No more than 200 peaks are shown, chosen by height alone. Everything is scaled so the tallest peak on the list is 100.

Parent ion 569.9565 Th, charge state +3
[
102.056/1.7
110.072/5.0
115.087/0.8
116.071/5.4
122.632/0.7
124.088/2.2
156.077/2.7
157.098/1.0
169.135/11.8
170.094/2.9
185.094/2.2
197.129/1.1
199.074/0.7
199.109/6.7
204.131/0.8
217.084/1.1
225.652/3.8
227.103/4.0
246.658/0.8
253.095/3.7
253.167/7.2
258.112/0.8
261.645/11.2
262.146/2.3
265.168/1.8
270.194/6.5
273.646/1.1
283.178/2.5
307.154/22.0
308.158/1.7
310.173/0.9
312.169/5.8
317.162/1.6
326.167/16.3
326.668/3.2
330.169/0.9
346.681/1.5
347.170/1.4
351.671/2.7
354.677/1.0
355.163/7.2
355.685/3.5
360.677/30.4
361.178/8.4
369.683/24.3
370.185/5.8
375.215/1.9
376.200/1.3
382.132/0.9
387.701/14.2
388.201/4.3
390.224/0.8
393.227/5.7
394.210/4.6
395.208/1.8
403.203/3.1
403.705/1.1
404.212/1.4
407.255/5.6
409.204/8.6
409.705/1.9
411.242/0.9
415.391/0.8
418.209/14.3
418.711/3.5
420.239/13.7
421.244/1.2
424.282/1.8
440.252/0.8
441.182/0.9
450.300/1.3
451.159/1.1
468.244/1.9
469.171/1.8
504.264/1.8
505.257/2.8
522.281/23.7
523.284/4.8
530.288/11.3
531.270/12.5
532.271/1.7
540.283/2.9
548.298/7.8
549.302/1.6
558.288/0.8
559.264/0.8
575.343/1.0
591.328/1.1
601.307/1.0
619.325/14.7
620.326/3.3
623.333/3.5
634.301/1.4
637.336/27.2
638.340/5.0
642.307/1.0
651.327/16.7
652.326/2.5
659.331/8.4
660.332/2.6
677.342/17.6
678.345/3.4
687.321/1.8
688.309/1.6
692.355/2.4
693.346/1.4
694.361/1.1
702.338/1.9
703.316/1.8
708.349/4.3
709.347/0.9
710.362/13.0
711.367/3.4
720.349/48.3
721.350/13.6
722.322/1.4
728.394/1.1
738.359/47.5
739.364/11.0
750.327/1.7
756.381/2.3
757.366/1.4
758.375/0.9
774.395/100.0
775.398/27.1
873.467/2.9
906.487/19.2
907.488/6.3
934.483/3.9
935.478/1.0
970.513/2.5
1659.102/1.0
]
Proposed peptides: unassigned

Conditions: The material is from Haloferax volcanii. The study maps the protein-protein interaction network of archaeal translation initiation factors and RNA polymerase subunits in Haloferax volcanii. N-terminally His6-tagged baits were overproduced in deletion or wild-type strains, affinity isolated under high salt, and co-isolated proteins identified by LC-MS/MS, with DHFR-overproducing and empty-vector strains as negative controls, in three biological replicates. Enzyme: trypsin. The spectra come from LTQ Orbitrap Velos, and fragmentation was by HCD.